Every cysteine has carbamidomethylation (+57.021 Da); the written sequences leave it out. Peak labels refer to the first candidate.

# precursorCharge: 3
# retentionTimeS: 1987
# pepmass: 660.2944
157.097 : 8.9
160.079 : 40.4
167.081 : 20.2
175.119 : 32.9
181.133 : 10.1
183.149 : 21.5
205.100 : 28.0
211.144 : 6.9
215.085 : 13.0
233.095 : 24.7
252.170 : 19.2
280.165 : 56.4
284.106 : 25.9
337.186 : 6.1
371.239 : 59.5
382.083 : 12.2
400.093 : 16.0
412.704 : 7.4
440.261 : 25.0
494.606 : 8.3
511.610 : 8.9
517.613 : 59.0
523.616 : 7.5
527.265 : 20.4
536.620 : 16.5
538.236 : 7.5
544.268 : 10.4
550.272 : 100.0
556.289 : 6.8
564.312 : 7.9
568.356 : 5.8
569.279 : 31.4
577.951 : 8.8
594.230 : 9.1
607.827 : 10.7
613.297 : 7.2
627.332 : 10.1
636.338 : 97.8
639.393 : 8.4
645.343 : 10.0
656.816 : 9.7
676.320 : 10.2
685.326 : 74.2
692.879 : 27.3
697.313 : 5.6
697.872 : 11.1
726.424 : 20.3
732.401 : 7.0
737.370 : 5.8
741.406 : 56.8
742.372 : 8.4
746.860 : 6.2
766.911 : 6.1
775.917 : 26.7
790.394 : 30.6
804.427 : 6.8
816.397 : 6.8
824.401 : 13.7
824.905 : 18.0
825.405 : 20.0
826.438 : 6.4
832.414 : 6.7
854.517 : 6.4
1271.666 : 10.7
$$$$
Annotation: y1 = 175.12, y3 = 371.24, y4 = 538.24, y6 = 737.37, y7 = 824.40, y7++ = 412.70, y11++ = 613.30, y12++ = 656.82, y13++ = 685.33, y15++ = 790.39, y15+++ = 527.27, b2 = 233.10, b3 = 400.09, y4-H3PO4 = 440.26, y5-H3PO4 = 568.36, y6-H3PO4 = 639.39, y7-H3PO4 = 726.42, y8-H3PO4 = 854.52, y11-H3PO4++ = 564.31, y12-H3PO4++ = 607.83, y13-H3PO4 = 1271.67, y13-H3PO4++ = 636.34, y13-H2O++ = 676.32, y14-H3PO4++ = 692.88, y15-H3PO4++ = 741.41, y16-H3PO4++ = 824.91, b2-H2O = 215.09, b3-H2O = 382.08, b6-H3PO4 = 569.28, a2 = 205.10, PI-CO internal = 183.15, PI internal = 211.14, y16-H3PO4++ 13C = 825.41
First choice: MTS(ph)PIGSGSEKSAKS(ph)PVR - 0.99
Calculated monoisotopic mass: 1977.8632 Da
Precursor mass error: -0.9 ppm
Measured neutral mass: 1977.861 Da
Residues whose order the peaks leave open: M1-T2, P4-I5, G8-K11, A13-K14, P16-V17

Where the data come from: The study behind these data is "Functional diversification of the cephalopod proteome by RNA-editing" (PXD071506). Organisms in this study: Homo sapiens and Doryteuthis pealeii. Digestion of the proteins employed trypsin. The peptide ions were fragmented by HCD; the mass spectrometer was Orbitrap Exploris 480.